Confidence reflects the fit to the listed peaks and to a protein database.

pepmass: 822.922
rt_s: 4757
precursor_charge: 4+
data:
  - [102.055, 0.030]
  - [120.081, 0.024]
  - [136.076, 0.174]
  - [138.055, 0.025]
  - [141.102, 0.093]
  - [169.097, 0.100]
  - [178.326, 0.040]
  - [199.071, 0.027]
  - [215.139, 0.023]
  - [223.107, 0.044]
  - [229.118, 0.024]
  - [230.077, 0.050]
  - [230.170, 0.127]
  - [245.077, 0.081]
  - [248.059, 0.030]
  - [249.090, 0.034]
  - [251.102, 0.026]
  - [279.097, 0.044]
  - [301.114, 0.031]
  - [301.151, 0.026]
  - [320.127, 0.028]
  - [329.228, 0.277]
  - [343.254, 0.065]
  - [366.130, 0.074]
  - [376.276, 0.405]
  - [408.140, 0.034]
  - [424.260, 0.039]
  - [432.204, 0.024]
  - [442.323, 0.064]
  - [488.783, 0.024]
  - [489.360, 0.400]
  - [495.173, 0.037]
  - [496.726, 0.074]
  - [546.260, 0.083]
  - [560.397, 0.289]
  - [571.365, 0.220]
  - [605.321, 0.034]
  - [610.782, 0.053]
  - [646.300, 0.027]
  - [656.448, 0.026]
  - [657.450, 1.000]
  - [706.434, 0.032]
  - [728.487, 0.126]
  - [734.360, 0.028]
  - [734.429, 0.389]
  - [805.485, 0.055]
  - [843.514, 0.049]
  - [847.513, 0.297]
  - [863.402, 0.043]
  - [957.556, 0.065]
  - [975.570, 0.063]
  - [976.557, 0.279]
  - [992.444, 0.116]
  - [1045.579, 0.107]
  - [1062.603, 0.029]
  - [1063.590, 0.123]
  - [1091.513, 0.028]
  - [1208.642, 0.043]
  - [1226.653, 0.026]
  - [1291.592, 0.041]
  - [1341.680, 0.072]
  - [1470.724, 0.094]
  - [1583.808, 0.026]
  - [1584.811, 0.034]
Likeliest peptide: [TMT6plex]-IVEYLQ[Deamidated]SYDEITAM[Oxidation]TGDGVNDAPALK[TMT6plex] [very strong]
Mods: a TMT 6/10/11-plex tag on the N-terminus, deamidation on Q6, oxidation on M14 and a TMT 6/10/11-plex tag on K26
Species: Mus musculus
Fragment ions: E immonium (102.055) | Y immonium (136.076) | int(AP-CO) (141.102) | int(AP) (169.097) | int(IT) (215.139) | int(SY-CO) (223.107) | int(VE) (229.118) | int(ND) (230.077) | tag ion (230.170) | int(DE) (245.077) | int(M[Oxidation]T) (249.090) | int(SY) (251.102) | int(YD) (279.097) | int(NDA) (301.114) | int(TAM[Oxidation]) (320.127) | y4++ (329.228) | b1 (343.254) | int(SYD) (366.130) | y1 (376.276) | int(YDE) (408.140) | b2 (442.323) | y2 (489.360) | int(Q[Deamidated]SYD) (495.173) | y3 (560.397) | b3 (571.365) | y4 (657.450) | a4 (706.434) | y5 (728.487) | b4 (734.429) | y6 (843.514) | b5 (847.513) | y7 (957.556) | b6 (976.557) | b7-H2O (1045.579) | b7 (1063.590) | b8-H2O (1208.642) | b8 (1226.653) | b9 (1341.680) | b10 (1470.724) | b11 (1583.808) | b11 iso1 (1584.811)

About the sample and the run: Origin (species): Mus musculus. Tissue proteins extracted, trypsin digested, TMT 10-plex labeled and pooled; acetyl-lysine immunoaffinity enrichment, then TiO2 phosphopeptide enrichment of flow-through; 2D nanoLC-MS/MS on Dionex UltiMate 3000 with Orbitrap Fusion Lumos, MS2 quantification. Sample details: strain: C57BL/6J; material: quadriceps muscle; extract: TiO2 phosphopeptide enrichment (acetyl-lysine flow-through); sex: male; mixed groups: young, aged, aged + Corylin, pooled reference. Enzyme used for proteolysis: trypsin. Instrument = Orbitrap Fusion Lumos.